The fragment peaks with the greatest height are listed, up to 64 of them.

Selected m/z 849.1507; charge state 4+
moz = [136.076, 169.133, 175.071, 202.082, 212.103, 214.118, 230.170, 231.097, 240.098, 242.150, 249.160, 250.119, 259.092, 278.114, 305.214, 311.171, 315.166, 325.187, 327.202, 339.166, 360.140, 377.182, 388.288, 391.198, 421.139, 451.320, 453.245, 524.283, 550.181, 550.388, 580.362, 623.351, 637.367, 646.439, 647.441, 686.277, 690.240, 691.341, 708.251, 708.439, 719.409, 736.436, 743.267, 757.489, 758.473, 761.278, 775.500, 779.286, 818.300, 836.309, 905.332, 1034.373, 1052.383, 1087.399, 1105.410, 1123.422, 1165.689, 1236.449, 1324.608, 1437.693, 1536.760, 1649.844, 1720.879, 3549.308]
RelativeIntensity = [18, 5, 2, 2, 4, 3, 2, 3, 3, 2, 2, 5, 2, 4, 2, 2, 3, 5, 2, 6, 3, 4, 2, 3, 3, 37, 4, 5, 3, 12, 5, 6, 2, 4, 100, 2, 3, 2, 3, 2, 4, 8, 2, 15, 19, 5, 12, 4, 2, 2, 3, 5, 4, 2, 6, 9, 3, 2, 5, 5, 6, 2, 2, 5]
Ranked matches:
1. SSMDEGTAGSEAMATEEMSNLVNYIQPVK[+304.2071] (prob. 90%)
PTMs: a TMTpro tag on K29; Elemental formula: C135[13C]7H230N34[15N]2O53S3; Precursor mass error: -0.3 ppm; Matched intensity: 75%; Backbone bonds with an ion: 13 of 28; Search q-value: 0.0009; From protein: 1-phosphatidylinositol 4,5-bisphosphate phosphodiesterase beta-1 (Plcb1, P10687); Taxon: Rattus norvegicus; Measured neutral mass: 3392.574 Da; Residues whose order the peaks leave open: M3-D4, G6-T7, S10-E11, M13-V22, N23-I25
Assigned peaks:
| m/z | ion |
|---|---|
| 136.076 | immonium Y |
| 175.071 | b2 |
| 202.082 | int SN |
| 214.118 | int VN |
| 231.097 | int TE |
| 242.150 | int IQ |
| 259.092 | int EE |
| 278.114 | a3 |
| 305.214 | intact tag |
| 315.166 | int SNL |
| 325.187 | int QPV |
| 327.202 | int NLV |
| 360.140 | int TEE |
| 377.182 | int VNY |
| 391.198 | int NYI |
| 421.139 | b4 |
| 451.320 | y1 |
| 550.181 | b5 |
| 550.388 | y2 |
| 647.441 | y3 |
| 690.240 | b7-H2O |
| 708.251 | b7 |
| 757.489 | y4-H2O |
| 758.473 | y4-NH3 |
| 761.278 | b8-H2O |
| 775.500 | y4 |
| 779.286 | b8 |
| 818.300 | b9-H2O |
| 836.309 | b9 |
| 905.332 | b10-H2O |
| 1034.373 | b11-H2O |
| 1052.383 | b11 |
| 1105.410 | b12-H2O |
| 1123.422 | b12 |
| 1165.689 | y7 |
| 1236.449 | b13-H2O |

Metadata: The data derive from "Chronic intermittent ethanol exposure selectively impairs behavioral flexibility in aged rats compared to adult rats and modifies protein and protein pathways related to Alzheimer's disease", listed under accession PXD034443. This sample is of Rattus norvegicus origin. Sample details: material: hippocampus; time: young adult (8 weeks old at start); tmt mix: ethanol gavage and water gavage rats; fraction: 17. For digestion, trypsin was used. Instrument | Q Exactive HF.